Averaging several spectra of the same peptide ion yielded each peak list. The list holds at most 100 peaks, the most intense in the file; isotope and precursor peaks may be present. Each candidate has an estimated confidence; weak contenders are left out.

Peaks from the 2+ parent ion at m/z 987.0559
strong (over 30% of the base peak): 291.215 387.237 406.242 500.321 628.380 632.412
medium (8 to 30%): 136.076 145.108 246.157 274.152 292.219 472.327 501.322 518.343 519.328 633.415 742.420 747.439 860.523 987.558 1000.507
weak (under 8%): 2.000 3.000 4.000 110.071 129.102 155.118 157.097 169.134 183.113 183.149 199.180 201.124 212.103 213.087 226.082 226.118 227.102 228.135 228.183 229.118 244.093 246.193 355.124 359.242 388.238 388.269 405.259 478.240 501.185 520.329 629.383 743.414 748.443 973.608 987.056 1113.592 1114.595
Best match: [+144.1021]-ELIQNEELIDLIDK[+144.1021], 99%
Calculated mass: 1972.0972 Da
Order not shown by the fragments: none
Peak labels:
* 291.215 = y1
* 406.242 = y2
* 519.328 = y3
* 632.412 = y4
* 747.439 = y5
* 860.523 = y6
* 973.608 = y7
* 274.152 = b1
* 387.237 = b2
* 500.321 = b3
* 628.380 = b4
* 742.420 = b5
* 1000.507 = b7
* 1113.592 = b8
* 388.238 = y2-H2O
* 501.322 = y3-H2O
* 246.157 = a1
* 359.242 = a2
* 472.327 = a3
* 987.056 = p++
* 201.124 = ID-CO internal
* 226.082 = NE-H2O internal
* 229.118 = ID internal
* 244.093 = NE internal
* 145.108 = tag ion
* 292.219 = y1 isotope
* 520.329 = y3 isotope
* 629.383 = b4 isotope
* 633.415 = y4 isotope
* 743.414 = b5 isotope
* 748.443 = y5 isotope
* 987.558 = p++ isotope
* 1114.595 = b8 isotope

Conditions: The sample analysed here came from Plasmodium falciparum. The method of fragmentation was HCD.